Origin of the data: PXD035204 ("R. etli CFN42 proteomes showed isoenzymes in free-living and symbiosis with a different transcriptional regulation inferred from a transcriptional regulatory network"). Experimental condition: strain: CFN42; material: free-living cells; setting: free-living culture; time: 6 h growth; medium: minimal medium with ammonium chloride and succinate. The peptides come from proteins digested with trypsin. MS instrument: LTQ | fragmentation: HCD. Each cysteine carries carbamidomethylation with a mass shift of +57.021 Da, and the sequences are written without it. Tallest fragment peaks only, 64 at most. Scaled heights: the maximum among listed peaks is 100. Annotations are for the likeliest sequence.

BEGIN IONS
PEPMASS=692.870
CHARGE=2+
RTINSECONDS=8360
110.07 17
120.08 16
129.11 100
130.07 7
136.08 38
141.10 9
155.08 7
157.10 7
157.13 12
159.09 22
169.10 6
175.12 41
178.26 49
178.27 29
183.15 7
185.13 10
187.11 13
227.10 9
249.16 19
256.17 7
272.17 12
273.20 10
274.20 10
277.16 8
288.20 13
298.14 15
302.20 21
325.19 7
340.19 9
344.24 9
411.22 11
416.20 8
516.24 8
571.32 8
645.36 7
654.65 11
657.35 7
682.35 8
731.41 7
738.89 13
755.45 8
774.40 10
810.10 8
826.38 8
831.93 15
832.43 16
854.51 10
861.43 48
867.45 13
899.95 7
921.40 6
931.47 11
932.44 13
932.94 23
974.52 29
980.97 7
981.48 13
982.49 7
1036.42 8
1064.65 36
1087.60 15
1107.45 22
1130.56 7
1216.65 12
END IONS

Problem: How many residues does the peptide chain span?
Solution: The peptide has 12 residues.

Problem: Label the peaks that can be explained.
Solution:
141.10,a2+
169.10,b2+
175.12,y1+
298.14,b3+
340.19,int. PEL
411.22,b4+
645.36,y5+
657.35,y11++
774.40,y6+
861.43,y7+
974.52,y8+
1087.60,y9+
1216.65,y10+

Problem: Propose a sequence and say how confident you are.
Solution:
#1 APELISEIDLER (secure)

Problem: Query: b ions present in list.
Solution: b2, b3 and b4.